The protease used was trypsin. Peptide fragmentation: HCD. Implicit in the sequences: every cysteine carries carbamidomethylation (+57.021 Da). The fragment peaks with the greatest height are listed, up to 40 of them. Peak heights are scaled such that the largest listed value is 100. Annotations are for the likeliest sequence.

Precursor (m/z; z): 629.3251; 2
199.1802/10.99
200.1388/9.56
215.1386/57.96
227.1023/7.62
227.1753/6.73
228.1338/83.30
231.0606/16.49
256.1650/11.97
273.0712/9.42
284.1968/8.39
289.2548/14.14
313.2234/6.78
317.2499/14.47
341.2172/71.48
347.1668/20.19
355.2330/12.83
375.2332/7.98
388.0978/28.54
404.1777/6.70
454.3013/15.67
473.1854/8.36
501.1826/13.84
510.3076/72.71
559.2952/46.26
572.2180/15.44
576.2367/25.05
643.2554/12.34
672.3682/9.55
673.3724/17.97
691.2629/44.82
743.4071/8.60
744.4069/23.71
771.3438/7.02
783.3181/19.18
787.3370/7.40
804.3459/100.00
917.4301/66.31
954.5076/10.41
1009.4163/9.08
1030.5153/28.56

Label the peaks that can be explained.
347.1668 is y3; 576.2367 is y5; 691.2629 is y6; 804.3459 is y7; 917.4301 is y8; 1030.5153 is y9; 228.1338 is b2; 341.2172 is b3; 454.3013 is b4; 200.1388 is a2; 313.2234 is a3; 199.1802 is internal-IL-CO; 227.1753 is internal-IL

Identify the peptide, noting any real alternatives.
{"(+43.01)-AILILDNDGDR": "99%"}